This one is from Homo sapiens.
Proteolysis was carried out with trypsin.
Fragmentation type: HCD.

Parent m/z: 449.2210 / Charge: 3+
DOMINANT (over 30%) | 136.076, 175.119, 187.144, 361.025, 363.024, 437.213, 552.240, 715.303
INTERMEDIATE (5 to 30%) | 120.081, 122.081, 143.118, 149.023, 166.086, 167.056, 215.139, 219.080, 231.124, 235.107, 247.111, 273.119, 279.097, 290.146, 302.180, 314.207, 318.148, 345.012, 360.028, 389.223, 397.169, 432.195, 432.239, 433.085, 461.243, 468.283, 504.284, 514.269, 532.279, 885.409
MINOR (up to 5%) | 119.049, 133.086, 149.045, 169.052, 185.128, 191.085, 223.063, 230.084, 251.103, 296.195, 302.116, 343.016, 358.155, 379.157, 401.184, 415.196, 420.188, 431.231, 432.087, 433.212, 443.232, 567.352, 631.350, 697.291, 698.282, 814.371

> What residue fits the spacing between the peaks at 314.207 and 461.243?
The residue mass of methionine (M) with oxidation is 147.035, which matches the gap of 147.036.

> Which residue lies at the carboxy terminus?
Arginine, i.e. R.

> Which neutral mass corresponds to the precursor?
First m/z − 1.00728, then × 3: 1344.641 Da.

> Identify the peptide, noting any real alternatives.
TLVM(+15.99)AVYDFDR, probability 99%

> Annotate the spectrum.
ion	m/z
imm(F)	120.081
imm(Y)	136.076
y_1	175.119
a_2	187.144
int M(+15.99)A-28	191.085
b_2	215.139
int M(+15.99)A	219.080
int VM(+15.99)	247.111
int YD-28	251.103
y_2-17	273.119
int YD	279.097
y_2	290.146
b_3-18	296.195
b_3	314.207
int VM(+15.99)A	318.148
y_5^2+	358.155
y_3-17	420.188
int LVM(+15.99)A	431.231
y_3	437.213
b_4-18	443.232
b_4	461.243
b_5-64	468.283
a_5	504.284
b_5-18	514.269
b_5	532.279
y_4	552.240
b_6-64	567.352
b_6	631.350
y_5-18	697.291
y_5-17	698.282
y_5	715.303
y_6	814.371
y_7	885.409

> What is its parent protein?
Synaptotagmin-1 (SYT1, P21579), residues 224 to 234.